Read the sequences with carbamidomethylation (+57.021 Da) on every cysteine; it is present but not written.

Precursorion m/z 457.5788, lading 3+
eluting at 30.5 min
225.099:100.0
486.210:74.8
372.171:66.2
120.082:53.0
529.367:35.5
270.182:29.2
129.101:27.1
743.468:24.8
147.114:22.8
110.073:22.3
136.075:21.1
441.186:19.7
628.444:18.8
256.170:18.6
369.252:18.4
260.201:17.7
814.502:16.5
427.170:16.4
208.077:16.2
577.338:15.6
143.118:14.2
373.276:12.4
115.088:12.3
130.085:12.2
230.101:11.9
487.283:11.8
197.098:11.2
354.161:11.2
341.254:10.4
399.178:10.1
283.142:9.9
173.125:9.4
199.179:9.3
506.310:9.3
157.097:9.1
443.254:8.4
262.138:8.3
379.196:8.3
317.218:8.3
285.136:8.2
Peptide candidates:
1) SHFNPCVGVLIK | 99%
Bonds covered: 8 of 11
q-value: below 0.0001
Taxon: Oryctolagus cuniculus
Observed mass: 1369.715 Da
Order not shown by the fragments: S1-H2, P5-C6, G8-V9
Peaks accounted for: 110.073 -> imm H, 120.082 -> imm F, 130.085 -> y1-NH3, 147.114 -> y1, 157.097 -> int(VG), 225.099 -> b2, 260.201 -> y2, 270.182 -> int(GVL), 285.136 -> int(HF), 354.161 -> b3-H2O, 369.252 -> int(VGVL), 372.171 -> b3, 373.276 -> y3, 399.178 -> int(HFN), 441.186 -> b8-H2O++, 486.210 -> b4, 529.367 -> y5, 628.444 -> y6

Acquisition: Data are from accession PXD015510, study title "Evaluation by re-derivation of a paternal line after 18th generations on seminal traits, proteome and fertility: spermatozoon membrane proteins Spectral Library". Sampled organism(s): Oryctolagus cuniculus cuniculus. Recorded for this sample: strain: paternal line R; material: spermatozoa. The protease used was trypsin. Spectra from TripleTOF 5600.